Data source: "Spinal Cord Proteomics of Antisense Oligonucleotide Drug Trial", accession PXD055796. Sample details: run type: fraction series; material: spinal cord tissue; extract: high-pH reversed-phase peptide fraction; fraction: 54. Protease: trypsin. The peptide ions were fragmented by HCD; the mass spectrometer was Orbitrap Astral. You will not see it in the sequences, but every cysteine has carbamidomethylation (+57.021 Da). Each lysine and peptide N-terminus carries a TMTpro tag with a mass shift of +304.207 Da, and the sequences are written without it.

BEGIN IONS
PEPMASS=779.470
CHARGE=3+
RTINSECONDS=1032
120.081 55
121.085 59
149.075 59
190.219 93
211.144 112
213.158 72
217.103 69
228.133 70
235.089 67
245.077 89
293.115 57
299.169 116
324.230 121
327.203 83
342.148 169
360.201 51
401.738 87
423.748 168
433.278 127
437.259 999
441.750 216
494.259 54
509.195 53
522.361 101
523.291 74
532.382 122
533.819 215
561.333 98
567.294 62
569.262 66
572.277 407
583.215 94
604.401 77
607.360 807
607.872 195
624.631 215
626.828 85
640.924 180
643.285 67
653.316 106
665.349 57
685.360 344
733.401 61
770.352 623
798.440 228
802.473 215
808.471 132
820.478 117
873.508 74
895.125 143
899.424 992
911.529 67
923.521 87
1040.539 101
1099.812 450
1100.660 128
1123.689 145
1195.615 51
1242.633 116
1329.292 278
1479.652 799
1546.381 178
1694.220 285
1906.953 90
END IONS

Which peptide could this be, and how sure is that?
1. QQLQALNLLVILLPDANR	0.99

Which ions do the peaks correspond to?
360.201 is y3, 433.278 is b1, 561.333 is b2, 572.277 is y5, 685.360 is y6, 798.440 is y7, 802.473 is b4, 873.508 is b5, 911.529 is y8, 1100.660 is b7, 1123.689 is y10

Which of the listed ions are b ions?
b1, b2, b4, b5 and b7.

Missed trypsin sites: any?
No missed sites.

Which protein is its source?
Rho GTPase-activating protein 18 (ARHGAP18, Q8N392), residues 434 to 451.

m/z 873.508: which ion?
m/z 873.508 is due to b5, that is, the first 5 residues (QQLQA), charge 1+.